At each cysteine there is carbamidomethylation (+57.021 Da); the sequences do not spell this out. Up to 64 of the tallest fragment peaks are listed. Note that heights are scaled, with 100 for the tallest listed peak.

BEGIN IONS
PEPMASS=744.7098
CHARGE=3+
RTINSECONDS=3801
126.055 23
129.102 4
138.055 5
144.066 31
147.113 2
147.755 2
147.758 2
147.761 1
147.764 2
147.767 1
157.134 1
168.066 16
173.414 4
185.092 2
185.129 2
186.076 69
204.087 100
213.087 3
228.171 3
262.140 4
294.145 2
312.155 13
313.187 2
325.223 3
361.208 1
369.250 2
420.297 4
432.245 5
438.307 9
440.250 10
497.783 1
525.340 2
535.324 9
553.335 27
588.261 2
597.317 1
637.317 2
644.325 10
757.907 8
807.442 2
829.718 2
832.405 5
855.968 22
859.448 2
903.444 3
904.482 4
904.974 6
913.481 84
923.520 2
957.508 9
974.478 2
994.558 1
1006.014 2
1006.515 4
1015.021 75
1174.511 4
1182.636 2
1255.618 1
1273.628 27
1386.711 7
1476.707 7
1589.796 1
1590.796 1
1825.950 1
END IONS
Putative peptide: DPVKLPT[+203.0794]T[+203.0794]AASTPDAVDK - outside chance; or DPVKLPTTAAS[+203.0794]T[+203.0794]PDAVDK - outside chance
Measured neutral mass: 2231.108 Da
Fragment ions under the best match:
* 129.102 = y(1)-18
* 147.113 = y(1)
* 185.092 = a(2)
* 213.087 = b(2)
* 262.140 = y(2)
* 294.145 = b(3)-18
* 312.155 = b(3)
* 361.208 = y(3)
* 432.245 = y(4)
* 440.250 = b(4)
* 525.340 = a(5)
* 535.324 = b(5)-18
* 553.335 = b(5)
* 644.325 = y(6)
* 832.405 = y(8)
* 903.444 = y(9)
* 974.478 = y(10)

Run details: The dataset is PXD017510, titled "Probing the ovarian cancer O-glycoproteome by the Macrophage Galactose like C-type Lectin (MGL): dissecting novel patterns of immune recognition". The specimen is from Homo sapiens. The study probes the ovarian cancer O-glycoproteome for Tn-carrying glycopeptides that bind the dendritic cell lectin MGL, using lectin weak affinity chromatography with MGL or VVA on glycoengineered ovarian cancer cells (COSMC knockout SimpleCells) and tumor tissues. These runs are VVA-enriched glycopeptides from total cell lysate or secretome of two ovarian cancer cell lines. Sample conditions: strain: SKOV-3; material: total cell lysate; genotype: COSMC knockout (SimpleCell); medium: McCoy's 5a with 10% fetal calf serum; health: ovarian cancer; extract: VVA lectin weak affinity chromatography Tn-glycopeptide enrichment. Proteins were subjected to digestion with trypsin. Note that the data were acquired on Orbitrap Fusion with HCD fragmentation.